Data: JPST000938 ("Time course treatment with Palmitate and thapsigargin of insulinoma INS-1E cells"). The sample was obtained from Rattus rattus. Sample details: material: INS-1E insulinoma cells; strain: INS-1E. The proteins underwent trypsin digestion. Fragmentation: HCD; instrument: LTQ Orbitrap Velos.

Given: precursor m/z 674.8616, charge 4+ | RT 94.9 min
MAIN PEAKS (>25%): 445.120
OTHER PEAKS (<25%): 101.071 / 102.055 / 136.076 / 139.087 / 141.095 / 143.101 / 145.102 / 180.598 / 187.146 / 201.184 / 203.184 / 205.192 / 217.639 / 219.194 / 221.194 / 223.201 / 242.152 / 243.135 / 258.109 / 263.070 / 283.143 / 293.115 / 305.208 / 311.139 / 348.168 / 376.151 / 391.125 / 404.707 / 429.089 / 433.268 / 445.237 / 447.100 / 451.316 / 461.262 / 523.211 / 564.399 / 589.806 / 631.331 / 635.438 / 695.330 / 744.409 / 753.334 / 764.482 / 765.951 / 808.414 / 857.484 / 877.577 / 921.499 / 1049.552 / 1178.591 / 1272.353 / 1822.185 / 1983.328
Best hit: [iTRAQ8plex]-QM[Oxidation]DLLQEFYETTLEALK[iTRAQ8plex] 99%
Mods: an iTRAQ 8-plex tag on the N-terminus, oxidation on M2 and an iTRAQ 8-plex tag on K17; Calculated monoisotopic mass: 2695.4240 Da; Mass error: -2.5 ppm; Bonds covered: 10 of 16; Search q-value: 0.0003; Neutral mass: 2695.417 Da; Order not fixed by the main ion series: M2-D3, F8-L13
Interpreted peaks:
y1: 451.32
y2: 564.40
y3: 635.44
y4: 764.48
b1: 433.27
b3: 695.33
b4: 808.41
b5: 921.50
b6: 1049.55
b7: 1178.59
b3-CH4SO: 631.33
b4-CH4SO: 744.41
internal-M[Oxidation]DL: 376.15
Q immonium: 101.07
E immonium: 102.06
Y immonium: 136.08
intact tag: 305.21